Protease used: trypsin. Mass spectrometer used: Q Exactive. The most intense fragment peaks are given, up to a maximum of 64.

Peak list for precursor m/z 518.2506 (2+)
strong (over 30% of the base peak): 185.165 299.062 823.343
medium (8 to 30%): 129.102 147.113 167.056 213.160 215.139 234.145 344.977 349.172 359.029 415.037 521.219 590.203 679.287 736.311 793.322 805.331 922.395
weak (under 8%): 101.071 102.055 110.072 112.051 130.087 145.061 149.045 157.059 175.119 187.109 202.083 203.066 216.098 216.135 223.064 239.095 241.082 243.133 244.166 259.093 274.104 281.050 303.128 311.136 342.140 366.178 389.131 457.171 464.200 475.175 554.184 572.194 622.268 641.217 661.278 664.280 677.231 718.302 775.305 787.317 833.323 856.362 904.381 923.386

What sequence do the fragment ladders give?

The neutral mass calculated from the precursor m/z 518.2506 and charge 2+ is 1034.487 Da.

Stepping through the y ions from the C-terminus, beginning from water plus a proton (19.018):
y1 147.113: +128.095 = K
y2 234.145: +87.032 = S
y3 349.172: +115.027 = D
y4 464.200: +115.028 = D
y5 521.219: +57.019 = G
y6 622.268: +101.049 = T
y7 679.287: +57.019 = G
y8 736.311: +57.024 = G
y9 823.343: +87.032 = S
Intact peptide (MH+) less the final y ion: 212.15 = tentatively L/I + V, order unknown

Reading, N- to C-terminus: [212.15]SGGTGDDSK (unresolved stretches are given as masses).

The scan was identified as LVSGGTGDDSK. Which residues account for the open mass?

- LV: calculated 212.152, observed 212.15
Its calculated mass is 1034.488 Da, and the precursor gives 1034.487.

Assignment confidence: 0.99
Peak annotations:
y(1)	147.113
y(2)	234.145
y(3)	349.172
y(4)	464.200
y(5)	521.219
y(6)	622.268
y(7)	679.287
y(8)	736.311
y(9)	823.343
b(2)	213.160
y(1)-H2O	129.102
y(1)-NH3	130.087
y(2)-H2O	216.135
y(7)-H2O	661.278
y(8)-H2O	718.302
y(9)-H2O	805.331
a(2)	185.165
int(SG)	145.061
int(VS)	187.109
int(SGG)	202.083
int(DS)	203.066
int(GGT)	216.098
int(TGD)	274.104
int(SGGT)	303.128
int(TGDD)	389.131